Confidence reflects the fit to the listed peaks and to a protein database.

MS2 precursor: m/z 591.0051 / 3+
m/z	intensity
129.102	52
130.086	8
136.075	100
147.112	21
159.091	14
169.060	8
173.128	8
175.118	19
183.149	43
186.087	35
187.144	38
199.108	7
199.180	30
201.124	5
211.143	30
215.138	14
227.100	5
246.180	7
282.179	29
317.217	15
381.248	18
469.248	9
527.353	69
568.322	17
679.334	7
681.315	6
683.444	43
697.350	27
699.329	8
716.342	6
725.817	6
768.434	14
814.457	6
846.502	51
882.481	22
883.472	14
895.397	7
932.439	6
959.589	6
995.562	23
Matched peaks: 129.10: y1-H2O, 130.09: y1-NH3, 136.08: Imm-Y, 147.11: y1, 183.15: LP-CO internal, 187.14: TL-CO internal, 211.14: LP internal, 215.14: TL internal, 246.18: y2, 282.18: PIA internal, 317.22: y3, 381.25: VPIA internal, 527.35: y5, 683.44: y7, 697.35: b6-H2O, 846.50: y8, 959.59: y9
Candidates:
#1 ENKETLPLYGVPIAVK: 0.90
Modifications: none; Theoretical neutral mass: 1769.9927 Da; Error: +0.4 ppm; Protein's organism: Saccharomyces cerevisiae; Residues the ladder does not order: E1-P7, G10-V11, P12-I13
Probably mixed in: GQLNTVVFFR, charge 2, m/z 590.83; its peaks: 175.12: y1, 186.09: b2, 568.32: y4, 768.43: y6, 882.48: y7, 995.56: y8

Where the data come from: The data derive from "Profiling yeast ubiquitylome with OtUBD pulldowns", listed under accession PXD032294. The sample originates from Saccharomyces cerevisiae. Experimental condition: material: whole cell lysate, affinity pulldown eluate; medium: YPD; time: mid-exponential phase. Proteolytic enzyme: trypsin. Instrument = Q Exactive.